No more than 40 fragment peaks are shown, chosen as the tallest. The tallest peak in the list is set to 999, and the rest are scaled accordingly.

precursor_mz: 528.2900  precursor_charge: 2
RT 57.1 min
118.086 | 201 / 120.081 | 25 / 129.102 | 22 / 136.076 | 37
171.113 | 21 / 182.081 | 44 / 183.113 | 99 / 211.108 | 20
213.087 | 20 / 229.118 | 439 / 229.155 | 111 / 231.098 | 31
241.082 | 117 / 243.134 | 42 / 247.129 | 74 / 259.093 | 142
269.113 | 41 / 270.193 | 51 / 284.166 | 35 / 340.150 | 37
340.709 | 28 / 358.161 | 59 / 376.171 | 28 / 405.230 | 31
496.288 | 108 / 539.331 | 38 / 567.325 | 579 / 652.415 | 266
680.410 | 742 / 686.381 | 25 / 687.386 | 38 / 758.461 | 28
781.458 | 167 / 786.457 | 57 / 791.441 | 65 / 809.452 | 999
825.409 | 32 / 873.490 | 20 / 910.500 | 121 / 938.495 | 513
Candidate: RLPEAIEEV [secure, 99%]
PTMs: none
Chemical formula: C46H78N12O16
Mass error: -0.4 ppm
Bond coverage: 6 of 8
Taxon: Homo sapiens
Precursor neutral mass: 1054.565 Da
Order taken from the database: R1-L2, P3-E4
Annotated peaks: 118.086 = y1; 229.118 = y2-H2O; 231.098 = internal EE-CO; 241.082 = internal EE-H2O; 243.134 = internal IE; 247.129 = y2; 259.093 = internal EE; 270.193 = b2; 284.166 = b5^2; 340.709 = b6^2; 358.161 = y3-H2O; 376.171 = y3; 405.230 = b7^2; 496.288 = b4; 539.331 = a5; 567.325 = b5; 652.415 = a6; 680.410 = b6; 781.458 = a7; 791.441 = b7-H2O; 809.452 = b7; 910.500 = a8; 938.495 = b8

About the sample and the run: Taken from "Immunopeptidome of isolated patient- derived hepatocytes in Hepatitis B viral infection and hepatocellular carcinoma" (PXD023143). Taxonomy: Homo sapiens. The samples were not digested with a protease. These are HCD spectra acquired on Orbitrap Fusion Lumos.